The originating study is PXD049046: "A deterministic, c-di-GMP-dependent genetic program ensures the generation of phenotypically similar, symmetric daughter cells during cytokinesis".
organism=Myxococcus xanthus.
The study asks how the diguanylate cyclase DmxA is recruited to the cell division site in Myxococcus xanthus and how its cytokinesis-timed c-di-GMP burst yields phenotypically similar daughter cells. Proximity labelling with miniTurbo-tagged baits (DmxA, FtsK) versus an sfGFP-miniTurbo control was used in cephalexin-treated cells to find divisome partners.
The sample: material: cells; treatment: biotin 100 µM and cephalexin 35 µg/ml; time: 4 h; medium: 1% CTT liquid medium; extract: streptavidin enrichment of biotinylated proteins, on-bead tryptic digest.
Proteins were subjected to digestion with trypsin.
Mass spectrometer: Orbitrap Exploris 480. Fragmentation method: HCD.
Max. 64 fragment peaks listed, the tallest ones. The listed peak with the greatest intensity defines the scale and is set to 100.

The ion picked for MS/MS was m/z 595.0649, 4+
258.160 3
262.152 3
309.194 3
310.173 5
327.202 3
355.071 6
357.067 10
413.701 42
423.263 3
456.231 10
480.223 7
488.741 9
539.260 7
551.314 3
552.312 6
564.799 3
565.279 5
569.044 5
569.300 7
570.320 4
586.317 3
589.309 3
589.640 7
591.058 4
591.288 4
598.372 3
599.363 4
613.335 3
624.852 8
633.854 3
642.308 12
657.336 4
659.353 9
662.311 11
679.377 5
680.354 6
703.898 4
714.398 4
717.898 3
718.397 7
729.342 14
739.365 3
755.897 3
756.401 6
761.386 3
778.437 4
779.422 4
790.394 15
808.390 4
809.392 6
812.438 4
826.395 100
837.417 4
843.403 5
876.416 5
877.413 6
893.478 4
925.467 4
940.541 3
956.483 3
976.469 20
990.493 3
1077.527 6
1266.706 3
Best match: QVVLEQVDKVQWVPSWGHSR [90%]
Modifications: none | Molecular formula: C108H165N31O30 | Calculated mass: 2376.2339 Da | Bond coverage: 8 of 19 | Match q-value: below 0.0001 | Protein match: Isoleucine--tRNA ligase (ileS, A0AAE6FV03) | Position in protein: 467-486 | Protein's organism: Myxococcus xanthus
Peak identities: 262.152 y2, 456.231 y4, 642.308 y5, 729.342 y6, 826.395 y7, 413.701 y7++, 925.467 y8, 327.202 b3, 1266.706 b11, 633.854 b11++, 808.390 y7-H2O, 309.194 b3-H2O, 310.173 b3-NH3, 423.263 b4-NH3, 551.314 b5-H2O, 679.377 b6-H2O, 779.422 b7-NH3, 893.478 b8-H2O, 624.852 b11-H2O++